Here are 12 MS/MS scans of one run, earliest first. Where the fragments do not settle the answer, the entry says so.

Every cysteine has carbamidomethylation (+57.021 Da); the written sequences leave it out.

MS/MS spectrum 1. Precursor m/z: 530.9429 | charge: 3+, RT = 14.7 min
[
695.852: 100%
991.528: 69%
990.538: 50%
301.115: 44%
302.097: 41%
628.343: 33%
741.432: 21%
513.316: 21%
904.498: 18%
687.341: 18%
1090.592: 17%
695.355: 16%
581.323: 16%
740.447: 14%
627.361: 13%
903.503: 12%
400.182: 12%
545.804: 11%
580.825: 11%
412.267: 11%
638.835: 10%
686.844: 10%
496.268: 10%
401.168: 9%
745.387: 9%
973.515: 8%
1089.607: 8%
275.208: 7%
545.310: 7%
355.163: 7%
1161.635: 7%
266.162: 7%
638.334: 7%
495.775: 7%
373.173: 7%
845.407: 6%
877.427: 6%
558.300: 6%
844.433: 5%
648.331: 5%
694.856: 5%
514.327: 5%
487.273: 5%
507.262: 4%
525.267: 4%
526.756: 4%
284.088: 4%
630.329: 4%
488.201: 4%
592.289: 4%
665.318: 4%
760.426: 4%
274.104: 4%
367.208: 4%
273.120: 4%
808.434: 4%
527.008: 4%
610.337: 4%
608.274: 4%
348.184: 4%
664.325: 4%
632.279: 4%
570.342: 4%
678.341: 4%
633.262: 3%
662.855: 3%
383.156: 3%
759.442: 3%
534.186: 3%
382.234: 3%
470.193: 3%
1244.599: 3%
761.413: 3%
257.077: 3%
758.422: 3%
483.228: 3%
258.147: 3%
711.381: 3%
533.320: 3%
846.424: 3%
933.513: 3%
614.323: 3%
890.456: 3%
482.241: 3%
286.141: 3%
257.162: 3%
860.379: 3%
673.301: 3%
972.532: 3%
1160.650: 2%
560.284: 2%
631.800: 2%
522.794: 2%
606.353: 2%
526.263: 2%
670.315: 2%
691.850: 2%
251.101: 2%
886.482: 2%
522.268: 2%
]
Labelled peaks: y4++ 257.162 | int. AVS 258.147 | int. HK 266.162 | y2+ 275.208 | int. DAV 286.141 | int. NDA 301.115 | int. DAVS 373.173 | int. VNDA 400.182 | y3+ 412.267 | int. N[+0.9840]THK 482.241 | b5-H2O+ 483.228 | y8++ 496.268 | y4+ 513.316 | parent-NH3+++ 525.267 | y9++ 545.804 | y10++ 581.323 | y5-H2O+ 610.337 | y5+ 628.343 | y11-NH3++ 630.329 | y11++ 638.835 | b7-NH3+ 670.315 | y12-H2O++ 686.844 | b7+ 687.341 | y12++ 695.852 | y6+ 741.432 | y13++ 745.387 | y7-H2O+ 886.482 | y7+ 904.498 | y8-H2O+ 973.515 | y8+ 991.528 | y9+ 1090.592 | y10+ 1161.635
Interpretation: TVNDAVSYIN[+0.9840]THKK - 0.95
Calculated mass: 1589.8049 Da | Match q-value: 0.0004 | Organism: Myxococcus xanthus | Precursor neutral mass: 1589.807 Da | Residues the ladder does not order: none

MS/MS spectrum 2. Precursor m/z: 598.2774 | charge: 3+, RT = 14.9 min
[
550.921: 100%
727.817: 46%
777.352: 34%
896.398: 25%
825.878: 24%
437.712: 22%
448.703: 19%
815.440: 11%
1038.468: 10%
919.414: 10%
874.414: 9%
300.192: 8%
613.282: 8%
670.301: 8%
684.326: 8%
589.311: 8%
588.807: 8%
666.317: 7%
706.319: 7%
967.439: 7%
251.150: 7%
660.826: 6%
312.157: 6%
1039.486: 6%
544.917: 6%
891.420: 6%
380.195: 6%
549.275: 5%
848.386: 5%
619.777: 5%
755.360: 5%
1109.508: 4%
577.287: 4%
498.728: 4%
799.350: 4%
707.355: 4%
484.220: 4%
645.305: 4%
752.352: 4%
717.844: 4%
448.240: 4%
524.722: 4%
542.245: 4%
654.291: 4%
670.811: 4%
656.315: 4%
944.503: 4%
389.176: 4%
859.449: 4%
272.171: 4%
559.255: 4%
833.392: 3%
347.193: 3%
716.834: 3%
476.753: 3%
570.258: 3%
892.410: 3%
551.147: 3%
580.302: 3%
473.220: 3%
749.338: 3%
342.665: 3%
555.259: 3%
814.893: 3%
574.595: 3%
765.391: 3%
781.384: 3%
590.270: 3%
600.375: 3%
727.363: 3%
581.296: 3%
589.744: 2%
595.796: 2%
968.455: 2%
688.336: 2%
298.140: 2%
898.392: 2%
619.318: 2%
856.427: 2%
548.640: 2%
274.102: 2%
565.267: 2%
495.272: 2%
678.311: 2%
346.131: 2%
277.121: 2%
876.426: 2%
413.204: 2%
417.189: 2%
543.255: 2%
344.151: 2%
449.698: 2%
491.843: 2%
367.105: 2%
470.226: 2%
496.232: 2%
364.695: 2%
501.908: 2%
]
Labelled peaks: int. PVD 312.157 | y3+ 347.193 | int. PVDT 413.204 | y4+ 448.240 | y8++ 448.703 | y9++ 484.220 | int. PVDTE 542.245 | y16+++ 550.921 | y11++ 555.259 | y5+ 577.287 | int. PVDTEA 613.282 | y12++ 619.777 | b7-H2O+ 666.317 | y13++ 670.301 | int. PAE[+21.9819]ETK 678.311 | b7+ 684.326 | a8+ 727.363 | y14++ 727.817 | b8+ 755.360 | y15++ 777.352 | y7+ 799.350 | y16++ 825.878 | y8+ 896.398 | y9+ 967.439 | y10+ 1038.468 | y11+ 1109.508
Interpretation: AAPVDTEAAAPAEETKAE with a sodium ion in place of a proton (+21.982 Da); the site is not settled - 0.90
Organism: Myxococcus xanthus | Precursor neutral mass: 1791.810 Da

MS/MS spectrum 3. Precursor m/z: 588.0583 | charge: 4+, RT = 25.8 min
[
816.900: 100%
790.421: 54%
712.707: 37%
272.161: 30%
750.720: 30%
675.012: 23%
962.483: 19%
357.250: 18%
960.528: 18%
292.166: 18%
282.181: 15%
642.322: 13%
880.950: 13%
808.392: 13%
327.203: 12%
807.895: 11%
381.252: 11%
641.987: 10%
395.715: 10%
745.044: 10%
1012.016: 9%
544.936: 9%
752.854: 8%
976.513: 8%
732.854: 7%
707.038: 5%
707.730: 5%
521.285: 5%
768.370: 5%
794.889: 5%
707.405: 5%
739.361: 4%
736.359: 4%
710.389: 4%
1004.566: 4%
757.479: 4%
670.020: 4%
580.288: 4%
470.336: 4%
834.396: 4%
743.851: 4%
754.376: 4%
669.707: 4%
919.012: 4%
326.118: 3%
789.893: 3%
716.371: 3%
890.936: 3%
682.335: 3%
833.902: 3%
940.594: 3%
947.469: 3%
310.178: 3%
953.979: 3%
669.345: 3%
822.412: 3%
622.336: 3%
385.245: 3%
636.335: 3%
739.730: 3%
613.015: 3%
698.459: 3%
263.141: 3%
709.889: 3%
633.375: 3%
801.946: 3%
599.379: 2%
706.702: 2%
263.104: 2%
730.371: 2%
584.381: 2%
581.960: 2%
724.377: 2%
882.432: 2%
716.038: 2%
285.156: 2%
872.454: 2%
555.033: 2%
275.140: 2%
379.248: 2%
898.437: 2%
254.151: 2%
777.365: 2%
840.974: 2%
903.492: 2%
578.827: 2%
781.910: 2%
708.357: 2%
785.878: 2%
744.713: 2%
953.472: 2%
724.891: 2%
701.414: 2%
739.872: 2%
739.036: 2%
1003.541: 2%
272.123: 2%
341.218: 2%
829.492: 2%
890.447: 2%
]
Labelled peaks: int. VY 263.141 | int. YK 292.166 | b3-NH3+ 310.178 | b3+ 327.203 | y3+ 357.250 | y4+ 470.336 | y5+ 599.379 | y17+++ 641.987 | y17+++ iso1 642.322 | y18+++ 675.012 | y12++ 682.335 | y19+++ 712.707 | y13++ 732.854 | y20+++ 750.720 | y14++ 768.370 | y15-H2O++ 807.895 | y15-NH3++ 808.392 | y15++ 816.900 | y16++ 880.950 | y17-H2O++ 953.472 | y17-H2O++ iso1 953.979 | y17++ 962.483 | y18++ 1012.016
Interpretation: VNIVYKPATGNAQEQVELPLK + a calcium ion in place of two protons (+37.947 Da) (site open) - 0.90
Organism: Myxococcus xanthus | Precursor neutral mass: 2348.204 Da

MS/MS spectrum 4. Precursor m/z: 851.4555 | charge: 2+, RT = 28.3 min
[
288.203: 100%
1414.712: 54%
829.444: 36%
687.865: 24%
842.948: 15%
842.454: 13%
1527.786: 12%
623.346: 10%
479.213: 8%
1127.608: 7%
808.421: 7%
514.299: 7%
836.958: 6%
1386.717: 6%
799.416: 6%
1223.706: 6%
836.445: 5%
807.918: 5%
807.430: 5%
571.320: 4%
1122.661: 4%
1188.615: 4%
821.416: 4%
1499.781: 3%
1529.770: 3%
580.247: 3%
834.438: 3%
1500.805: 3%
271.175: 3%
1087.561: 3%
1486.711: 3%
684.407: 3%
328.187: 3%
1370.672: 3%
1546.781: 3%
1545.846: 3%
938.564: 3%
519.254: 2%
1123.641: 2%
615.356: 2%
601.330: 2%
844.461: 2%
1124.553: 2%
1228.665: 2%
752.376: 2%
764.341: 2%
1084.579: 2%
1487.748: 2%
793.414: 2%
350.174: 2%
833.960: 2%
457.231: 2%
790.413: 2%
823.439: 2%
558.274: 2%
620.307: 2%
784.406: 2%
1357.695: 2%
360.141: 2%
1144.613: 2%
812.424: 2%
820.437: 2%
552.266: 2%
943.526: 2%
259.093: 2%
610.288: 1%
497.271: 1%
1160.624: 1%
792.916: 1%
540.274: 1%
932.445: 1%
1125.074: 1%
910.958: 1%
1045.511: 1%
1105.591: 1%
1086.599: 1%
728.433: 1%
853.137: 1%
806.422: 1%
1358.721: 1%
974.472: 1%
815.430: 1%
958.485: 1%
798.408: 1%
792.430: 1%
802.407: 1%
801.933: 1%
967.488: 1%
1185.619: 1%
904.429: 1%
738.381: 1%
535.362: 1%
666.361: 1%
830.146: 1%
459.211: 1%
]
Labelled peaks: nothing assigned
Interpretation: no reliable match
Precursor neutral mass: 1700.896 Da

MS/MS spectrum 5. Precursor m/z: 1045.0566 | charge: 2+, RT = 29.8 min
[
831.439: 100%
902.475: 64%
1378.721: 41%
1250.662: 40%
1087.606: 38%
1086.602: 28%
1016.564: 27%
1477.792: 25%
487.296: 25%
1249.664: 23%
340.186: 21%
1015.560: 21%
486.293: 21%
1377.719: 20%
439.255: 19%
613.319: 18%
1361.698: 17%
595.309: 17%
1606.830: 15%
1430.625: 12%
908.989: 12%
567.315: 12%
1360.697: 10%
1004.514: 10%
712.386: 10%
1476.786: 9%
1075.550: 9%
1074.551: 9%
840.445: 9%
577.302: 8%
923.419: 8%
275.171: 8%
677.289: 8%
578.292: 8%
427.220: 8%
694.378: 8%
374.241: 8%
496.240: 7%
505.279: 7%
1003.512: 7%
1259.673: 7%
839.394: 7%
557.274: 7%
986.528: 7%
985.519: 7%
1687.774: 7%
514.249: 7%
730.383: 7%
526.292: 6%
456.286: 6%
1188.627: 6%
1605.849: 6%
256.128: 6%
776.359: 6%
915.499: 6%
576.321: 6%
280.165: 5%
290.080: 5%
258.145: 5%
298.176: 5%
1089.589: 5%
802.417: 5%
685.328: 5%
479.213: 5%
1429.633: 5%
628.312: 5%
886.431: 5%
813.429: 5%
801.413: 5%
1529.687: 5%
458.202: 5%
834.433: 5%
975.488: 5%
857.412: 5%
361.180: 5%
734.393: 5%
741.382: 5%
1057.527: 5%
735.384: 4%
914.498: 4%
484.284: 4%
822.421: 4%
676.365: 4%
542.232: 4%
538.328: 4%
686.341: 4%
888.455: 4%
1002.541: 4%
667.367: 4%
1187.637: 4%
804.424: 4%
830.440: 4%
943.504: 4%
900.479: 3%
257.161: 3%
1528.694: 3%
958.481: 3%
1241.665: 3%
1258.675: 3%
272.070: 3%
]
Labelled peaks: b3-H2O+ 256.128 | y2-H2O+ 257.161 | y2-NH3+ 258.145 | y2+ 275.171 | int. SPI-H2O 280.165 | int. SPI 298.176 | int. PIE 340.186 | y3+ 374.241 | int. SPIE 427.220 | int. PIEV 439.255 | a5+ 456.286 | b5+ 484.284 | y4+ 505.279 | int. PGTAMV 557.274 | int. PIEVQ 567.315 | y5+ 576.321 | b6-H2O+ 595.309 | b6+ 613.319 | b7-H2O+ 694.378 | b7+ 712.386 | y14-NH3++ 730.383 | y7+ 734.393 | y8-H2O+ 813.429 | b8-H2O+ 822.421 | y8+ 831.439 | b8+ 840.445 | y9+ 902.475 | y18-NH3++ 943.504 | y19-H2O++ 986.528 | b9+ 1003.512 | y10+ 1015.560 | b10-NH3+ 1057.527 | b10+ 1074.551 | b10+ iso1 1075.550 | y11+ 1086.602 | b11+ 1187.637 | b12-NH3+ 1241.665 | y12+ 1249.664 | b12+ 1258.675 | y13-NH3+ 1360.697 | y13+ 1377.719 | y14+ 1476.786 | y15+ 1605.849
Interpretation: VSSPIEVQYAIAPGTAMVQK - 0.99
Calculated mass: 2088.0925 Da | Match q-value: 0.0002 | Organism: Myxococcus xanthus | Precursor neutral mass: 2088.099 Da | Cleavage: one end was not made by the enzyme | Residues the ladder does not order: V1-I5, G14-T15, Q19-K20

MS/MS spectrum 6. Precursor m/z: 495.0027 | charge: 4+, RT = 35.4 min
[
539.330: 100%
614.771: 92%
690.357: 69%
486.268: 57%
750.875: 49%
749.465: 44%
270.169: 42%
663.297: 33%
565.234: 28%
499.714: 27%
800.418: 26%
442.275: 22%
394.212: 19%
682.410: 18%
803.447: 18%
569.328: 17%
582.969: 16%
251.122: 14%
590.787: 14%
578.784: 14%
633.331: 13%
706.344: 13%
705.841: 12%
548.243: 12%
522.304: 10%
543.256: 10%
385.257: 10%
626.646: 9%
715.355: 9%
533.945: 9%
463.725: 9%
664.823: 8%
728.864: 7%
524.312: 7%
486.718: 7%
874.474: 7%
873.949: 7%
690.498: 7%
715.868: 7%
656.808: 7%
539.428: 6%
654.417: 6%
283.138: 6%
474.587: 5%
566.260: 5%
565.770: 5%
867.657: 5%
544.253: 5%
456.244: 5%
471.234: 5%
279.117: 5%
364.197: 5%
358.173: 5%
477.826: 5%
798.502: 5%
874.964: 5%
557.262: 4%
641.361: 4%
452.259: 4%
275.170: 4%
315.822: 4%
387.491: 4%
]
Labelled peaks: y5++ 270.169 | int. ATAN 358.173 | y3+ 385.257 | y4+ 442.275 | y5-NH3+ 522.304 | y5+ 539.330 | y12++ 664.823 | y13-H2O++ 706.344 | y13++ 715.355 | y7+ 749.465 | y14++ 750.875 | y15++ 800.418 | y16++ 873.949
Interpretation: VMFVATANQLDPIPGPLR, carrying a calcium ion in place of two protons (+37.947 Da) at an undetermined site - 0.90
Precursor neutral mass: 1975.982 Da

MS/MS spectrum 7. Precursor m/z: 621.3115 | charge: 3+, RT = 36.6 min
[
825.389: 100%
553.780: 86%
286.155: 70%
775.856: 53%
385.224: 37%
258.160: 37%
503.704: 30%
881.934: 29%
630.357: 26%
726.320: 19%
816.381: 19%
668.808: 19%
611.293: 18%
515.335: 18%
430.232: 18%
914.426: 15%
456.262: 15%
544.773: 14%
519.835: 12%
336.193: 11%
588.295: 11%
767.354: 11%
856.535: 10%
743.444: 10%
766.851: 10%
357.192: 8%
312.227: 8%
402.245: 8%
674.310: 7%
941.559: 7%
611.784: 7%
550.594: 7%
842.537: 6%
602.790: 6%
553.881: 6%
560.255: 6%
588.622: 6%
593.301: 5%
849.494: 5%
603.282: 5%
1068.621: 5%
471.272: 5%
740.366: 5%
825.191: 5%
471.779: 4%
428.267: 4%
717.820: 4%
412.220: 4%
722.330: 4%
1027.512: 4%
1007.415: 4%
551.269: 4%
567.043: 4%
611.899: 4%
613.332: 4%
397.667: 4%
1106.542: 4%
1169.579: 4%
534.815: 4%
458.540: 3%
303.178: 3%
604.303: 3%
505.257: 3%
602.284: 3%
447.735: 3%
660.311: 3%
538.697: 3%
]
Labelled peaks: y2-NH3+ 286.155 | y2+ 303.178 | b3+ 312.227 | y3-NH3+ 385.224 | y3+ 402.245 | y8++ 505.257 | y4+ 515.335 | y9-H2O++ 544.773 | y14+++ 550.594 | y9++ 553.780 | y15+++ 588.295 | y10-H2O++ 602.284 | y10++ 611.293 | y5-NH3+ 613.332 | y5+ 630.357 | y11++ 668.808 | y12++ 726.320 | y6+ 743.444 | y13-H2O++ 766.851 | y13-H2O++ iso1 767.354 | y13++ 775.856 | y14-H2O++ 816.381 | y14++ 825.389 | y7+ 856.535 | y15++ 881.934 | y9+ 1106.542
Interpretation: VLVVDDDPDLLDLVQR + a calcium ion in place of two protons (+37.947 Da) (site open) - 0.90
Organism: Myxococcus xanthus | Precursor neutral mass: 1860.913 Da

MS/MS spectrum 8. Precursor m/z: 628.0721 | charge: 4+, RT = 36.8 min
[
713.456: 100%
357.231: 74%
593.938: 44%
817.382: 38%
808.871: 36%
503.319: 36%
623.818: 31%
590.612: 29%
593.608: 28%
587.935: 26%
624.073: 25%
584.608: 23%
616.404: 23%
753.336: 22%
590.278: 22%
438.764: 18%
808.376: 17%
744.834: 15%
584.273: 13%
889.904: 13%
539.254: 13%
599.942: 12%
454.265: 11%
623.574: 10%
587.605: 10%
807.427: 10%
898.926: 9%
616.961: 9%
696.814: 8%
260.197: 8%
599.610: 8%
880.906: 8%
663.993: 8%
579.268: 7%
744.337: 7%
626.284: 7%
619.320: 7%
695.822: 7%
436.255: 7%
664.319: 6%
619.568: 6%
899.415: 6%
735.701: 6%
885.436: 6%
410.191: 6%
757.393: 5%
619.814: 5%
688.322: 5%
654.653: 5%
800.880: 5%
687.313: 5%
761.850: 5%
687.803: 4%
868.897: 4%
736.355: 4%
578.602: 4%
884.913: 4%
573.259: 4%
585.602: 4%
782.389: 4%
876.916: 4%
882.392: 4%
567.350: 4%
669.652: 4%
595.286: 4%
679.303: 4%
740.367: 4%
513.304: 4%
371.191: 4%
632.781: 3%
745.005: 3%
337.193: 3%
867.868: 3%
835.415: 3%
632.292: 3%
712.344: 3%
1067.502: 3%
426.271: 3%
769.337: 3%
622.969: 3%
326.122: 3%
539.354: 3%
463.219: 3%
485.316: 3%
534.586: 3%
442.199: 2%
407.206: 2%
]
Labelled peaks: y2+ 260.197 | y7++ 357.231 | b3+ 371.191 | y8++ 438.764 | int. PIGSV 454.265 | y5+ 503.319 | int. PIGSVI 567.350 | b5-H2O+ 595.286 | y6+ 616.404 | parent-H2O++++ 623.574 | parent-NH3++++ 623.818 | parent-NH3++++ iso1 624.073 | y7+ 713.456 | y14++ 807.427 | b13-H2O++ 808.376 | b13-NH3++ 808.871 | b13++ 817.382 | b14-H2O++ 889.904 | b18-NH3++ 1067.502
Interpretation: QIEQNPWTLLEDKYPIGSVIK, carrying a calcium ion in place of two protons (+37.947 Da) at an undetermined site - 0.40
Precursor neutral mass: 2508.259 Da

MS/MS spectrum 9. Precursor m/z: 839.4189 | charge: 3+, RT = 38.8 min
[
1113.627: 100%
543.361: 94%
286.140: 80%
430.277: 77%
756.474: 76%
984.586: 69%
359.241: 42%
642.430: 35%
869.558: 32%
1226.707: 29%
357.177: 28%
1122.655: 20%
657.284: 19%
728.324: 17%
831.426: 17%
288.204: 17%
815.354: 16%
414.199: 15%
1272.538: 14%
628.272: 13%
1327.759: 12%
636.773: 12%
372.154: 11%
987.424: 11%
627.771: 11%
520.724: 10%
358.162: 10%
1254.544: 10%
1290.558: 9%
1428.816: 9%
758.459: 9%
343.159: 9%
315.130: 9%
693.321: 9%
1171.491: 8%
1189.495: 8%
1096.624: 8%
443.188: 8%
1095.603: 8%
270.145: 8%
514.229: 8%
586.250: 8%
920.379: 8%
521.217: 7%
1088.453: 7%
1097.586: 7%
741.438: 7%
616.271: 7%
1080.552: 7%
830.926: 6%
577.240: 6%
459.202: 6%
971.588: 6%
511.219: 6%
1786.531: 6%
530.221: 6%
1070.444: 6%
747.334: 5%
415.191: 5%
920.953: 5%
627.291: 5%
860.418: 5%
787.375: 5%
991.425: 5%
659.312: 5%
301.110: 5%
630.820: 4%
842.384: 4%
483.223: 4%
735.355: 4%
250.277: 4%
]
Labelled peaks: b3+ 286.140 | y2+ 288.204 | int. N[+0.9840]QA 315.130 | int. DLN 343.159 | b4+ 357.177 | int. LED 358.162 | y3+ 359.241 | int. AGN[+0.9840]Q 372.154 | b5+ 414.199 | y4+ 430.277 | b6-H2O+ 511.219 | y5+ 543.361 | y6+ 642.430 | b7+ 657.284 | b8+ 728.324 | y7+ 756.474 | b9+ 815.354 | y8+ 869.558 | y9+ 984.586 | b12-H2O+ 1070.444 | y21++ 1080.552 | b12+ 1088.453 | y10+ 1113.627 | b13-H2O+ 1171.491 | b13+ 1189.495 | y11+ 1226.707 | b14-H2O+ 1272.538 | b14+ 1290.558 | y12+ 1327.759 | y13+ 1428.816
Interpretation: DVAAGN[+0.9840]QASGDTTTLEDLNVLAALR - 0.90; alternatively DVAAGNQ[+0.9840]ASGDTTTLEDLNVLAALR - 0.10
Same sequence; the site is what is uncertain.
Calculated mass: 2515.2402 Da | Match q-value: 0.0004 | Organism: Myxococcus xanthus | Precursor neutral mass: 2515.235 Da | Residues the ladder does not order: D1-A3, N6-Q7, G10-T12, L24-R25

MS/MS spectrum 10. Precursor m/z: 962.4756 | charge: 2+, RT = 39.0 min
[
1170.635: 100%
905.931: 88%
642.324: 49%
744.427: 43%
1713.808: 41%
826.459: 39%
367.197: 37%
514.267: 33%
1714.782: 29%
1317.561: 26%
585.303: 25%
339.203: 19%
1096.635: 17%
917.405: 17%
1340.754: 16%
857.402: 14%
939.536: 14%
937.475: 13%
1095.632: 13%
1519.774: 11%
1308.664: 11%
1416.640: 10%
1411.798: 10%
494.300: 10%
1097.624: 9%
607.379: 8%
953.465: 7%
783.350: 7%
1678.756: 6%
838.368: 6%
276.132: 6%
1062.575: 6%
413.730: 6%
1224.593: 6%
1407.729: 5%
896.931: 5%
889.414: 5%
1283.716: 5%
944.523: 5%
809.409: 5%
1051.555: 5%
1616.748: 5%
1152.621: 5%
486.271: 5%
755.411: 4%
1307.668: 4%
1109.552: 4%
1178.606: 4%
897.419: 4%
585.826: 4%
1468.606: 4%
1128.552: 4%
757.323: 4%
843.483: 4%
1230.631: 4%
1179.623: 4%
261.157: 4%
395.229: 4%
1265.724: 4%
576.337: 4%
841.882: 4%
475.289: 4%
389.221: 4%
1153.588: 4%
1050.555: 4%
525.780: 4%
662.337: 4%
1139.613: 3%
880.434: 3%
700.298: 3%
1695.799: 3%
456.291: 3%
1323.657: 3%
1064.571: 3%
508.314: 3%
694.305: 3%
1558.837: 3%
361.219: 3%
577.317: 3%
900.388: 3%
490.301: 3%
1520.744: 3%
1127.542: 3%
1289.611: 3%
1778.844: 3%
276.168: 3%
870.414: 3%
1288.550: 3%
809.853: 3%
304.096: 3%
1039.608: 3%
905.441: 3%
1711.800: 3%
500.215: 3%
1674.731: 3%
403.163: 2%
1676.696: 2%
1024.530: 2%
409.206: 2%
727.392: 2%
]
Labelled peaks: int. PPTV 395.229 | b5-H2O+ 490.301 | b5+ 508.314 | b6+ 607.379 | y6+ 694.305 | y12-NH3++ 700.298 | y15++ 857.402 | y16-H2O++ 896.931 | y16-NH3++ 897.419 | y16++ 905.931 | parent-H2O++ 953.465 | b11+ 1230.631 | y11+ 1317.561 | y12+ 1416.640 | y14+ 1616.748 | b15+ 1678.756 | y15-H2O+ 1695.799 | y15+ 1713.808
Interpretation: IPPTVVPFLEDMSDDVK with a sodium ion in place of a proton (+21.982 Da) (unlocalised) - 0.40
Precursor neutral mass: 1922.937 Da

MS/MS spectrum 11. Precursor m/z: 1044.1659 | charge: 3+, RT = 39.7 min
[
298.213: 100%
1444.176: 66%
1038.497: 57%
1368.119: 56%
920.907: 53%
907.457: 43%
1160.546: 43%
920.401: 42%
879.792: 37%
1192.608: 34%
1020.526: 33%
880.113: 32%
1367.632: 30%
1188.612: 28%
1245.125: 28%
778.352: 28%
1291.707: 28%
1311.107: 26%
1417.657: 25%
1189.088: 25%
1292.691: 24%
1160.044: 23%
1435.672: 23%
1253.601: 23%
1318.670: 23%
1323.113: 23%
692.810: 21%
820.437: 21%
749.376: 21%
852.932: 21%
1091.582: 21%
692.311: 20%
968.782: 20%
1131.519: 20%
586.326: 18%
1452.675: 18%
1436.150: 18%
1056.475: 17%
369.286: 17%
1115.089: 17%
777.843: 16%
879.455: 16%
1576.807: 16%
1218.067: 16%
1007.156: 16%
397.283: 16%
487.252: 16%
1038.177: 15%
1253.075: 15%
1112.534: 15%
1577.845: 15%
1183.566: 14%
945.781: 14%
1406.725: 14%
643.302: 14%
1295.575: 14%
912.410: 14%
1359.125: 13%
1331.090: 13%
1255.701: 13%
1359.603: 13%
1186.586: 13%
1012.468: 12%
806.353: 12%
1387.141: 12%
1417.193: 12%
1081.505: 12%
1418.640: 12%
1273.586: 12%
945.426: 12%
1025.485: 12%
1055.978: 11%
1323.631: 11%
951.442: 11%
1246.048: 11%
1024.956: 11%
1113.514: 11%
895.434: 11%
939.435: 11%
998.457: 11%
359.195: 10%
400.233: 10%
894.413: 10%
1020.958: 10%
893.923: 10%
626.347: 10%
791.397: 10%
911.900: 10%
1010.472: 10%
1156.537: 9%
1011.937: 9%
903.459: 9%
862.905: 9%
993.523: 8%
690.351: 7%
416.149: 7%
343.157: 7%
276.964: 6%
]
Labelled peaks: b3+ 298.213 | y3+ 359.195 | a4+ 369.286 | b4+ 397.283 | y4+ 487.252 | y5+ 586.326 | b6+ 626.347 | y6+ 749.376 | y17++ 893.923 | y8+ 907.457 | y28+++ 968.782 | y9+ 1020.526 | parent-H2O+++ 1038.177 | parent-NH3+++ 1038.497 | y10+ 1091.582 | y21++ 1131.519 | y22++ 1160.044 | y22++ iso1 1160.546 | y11+ 1192.608 | y24++ 1253.075 | y12+ 1291.707 | y26-NH3++ 1359.125 | y26++ 1367.632 | y13+ 1406.725 | y28-NH3++ 1444.176 | y28++ 1452.675 | y15+ 1576.807
Interpretation: LLAVNDADGTIFNGDGIDVTALSAYVQDPK plus a calcium ion in place of two protons (+37.947 Da), site not determined - 0.90
Organism: Myxococcus xanthus | Precursor neutral mass: 3129.476 Da

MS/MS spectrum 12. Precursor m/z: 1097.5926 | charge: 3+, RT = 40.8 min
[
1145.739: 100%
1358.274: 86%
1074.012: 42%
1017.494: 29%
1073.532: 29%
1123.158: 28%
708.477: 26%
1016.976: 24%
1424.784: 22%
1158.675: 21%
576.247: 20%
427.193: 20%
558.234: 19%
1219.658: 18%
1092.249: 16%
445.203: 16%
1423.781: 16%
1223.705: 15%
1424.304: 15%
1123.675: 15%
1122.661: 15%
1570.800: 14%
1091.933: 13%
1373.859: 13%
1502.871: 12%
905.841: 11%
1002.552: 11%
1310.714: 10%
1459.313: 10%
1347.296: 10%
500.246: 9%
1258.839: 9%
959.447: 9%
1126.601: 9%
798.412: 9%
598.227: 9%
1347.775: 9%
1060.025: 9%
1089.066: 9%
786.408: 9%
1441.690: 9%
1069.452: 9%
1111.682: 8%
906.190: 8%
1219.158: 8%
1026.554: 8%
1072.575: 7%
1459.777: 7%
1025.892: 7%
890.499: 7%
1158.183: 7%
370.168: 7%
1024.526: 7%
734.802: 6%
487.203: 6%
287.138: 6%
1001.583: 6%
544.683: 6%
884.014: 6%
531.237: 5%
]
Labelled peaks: b4+ 287.138 | b6-H2O+ 427.193 | b6+ 445.203 | b7-H2O+ 558.234 | b7+ 576.247 | y6+ 708.477 | y15++ 884.014 | b20++ 959.447 | b21++ 1016.976 | b22++ 1073.532 | parent-NH3+++ 1091.933 | y20++ 1122.661 | y20++ iso1 1123.158 | y10+ 1145.739 | y21++ 1158.183 | y22++ 1223.705 | y11+ 1258.839 | y25++ 1358.274 | y12+ 1373.859 | y26++ 1423.781 | y27++ 1459.313
Interpretation: GSAASAMPTAMAPPGLINKEDIPQVLPILPLR, carrying a sodium ion in place of a proton (+21.982 Da) at an undetermined site - 0.40
Precursor neutral mass: 3289.756 Da

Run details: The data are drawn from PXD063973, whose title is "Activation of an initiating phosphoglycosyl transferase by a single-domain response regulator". Material from Myxococcus xanthus DK 1622 was analysed. Conditions of this sample: strain: DK1622 background; material: cells. For digestion, trypsin was used. The fragmentation method was HCD, and the measurements were made on Orbitrap Exploris 480.